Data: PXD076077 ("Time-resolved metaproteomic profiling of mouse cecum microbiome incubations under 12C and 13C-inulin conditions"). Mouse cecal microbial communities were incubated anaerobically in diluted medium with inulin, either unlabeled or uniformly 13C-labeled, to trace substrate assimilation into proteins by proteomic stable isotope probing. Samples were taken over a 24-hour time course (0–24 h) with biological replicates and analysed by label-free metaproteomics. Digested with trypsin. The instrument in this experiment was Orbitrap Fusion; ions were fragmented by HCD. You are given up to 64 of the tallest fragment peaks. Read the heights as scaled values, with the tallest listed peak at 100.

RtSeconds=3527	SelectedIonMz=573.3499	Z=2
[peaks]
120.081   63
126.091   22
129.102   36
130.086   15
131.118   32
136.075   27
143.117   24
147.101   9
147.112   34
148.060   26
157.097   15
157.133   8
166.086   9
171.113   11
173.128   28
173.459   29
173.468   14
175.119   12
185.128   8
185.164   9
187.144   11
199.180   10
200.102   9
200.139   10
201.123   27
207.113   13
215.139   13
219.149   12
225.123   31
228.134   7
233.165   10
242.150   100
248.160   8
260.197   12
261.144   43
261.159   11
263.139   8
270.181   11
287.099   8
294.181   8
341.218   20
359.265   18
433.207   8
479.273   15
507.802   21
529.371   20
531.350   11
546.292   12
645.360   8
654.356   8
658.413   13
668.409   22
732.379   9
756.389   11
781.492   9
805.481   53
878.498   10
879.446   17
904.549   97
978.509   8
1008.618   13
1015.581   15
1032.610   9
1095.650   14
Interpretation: IQVFEGIVLK (prob. 0.99)
Elemental formula: C55H92N12O14 | Monoisotopic mass: 1144.6856 Da | Matched intensity: 51% | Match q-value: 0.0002 | Neutral mass: 1144.685 Da | Order not fixed by the main ion series: G6-I7
Fragment assignments: imm. F (120.081), y(1)-H2O (129.102), y(1)-NH3 (130.086), int GI-CO (143.117), y(1) (147.112), int GI (171.113), int QV-CO (200.139), b(2)-NH3 (225.123), int QV (228.134), b(2) (242.150), y(2) (260.197), int GIV (270.181), b(3) (341.218), y(3) (359.265), int VFEG (433.207), y(9)-H2O++ (507.802), y(5) (529.371), y(6) (658.413), y(7) (805.481), y(8) (904.549), y(9)-NH3 (1015.581), y(9) (1032.610)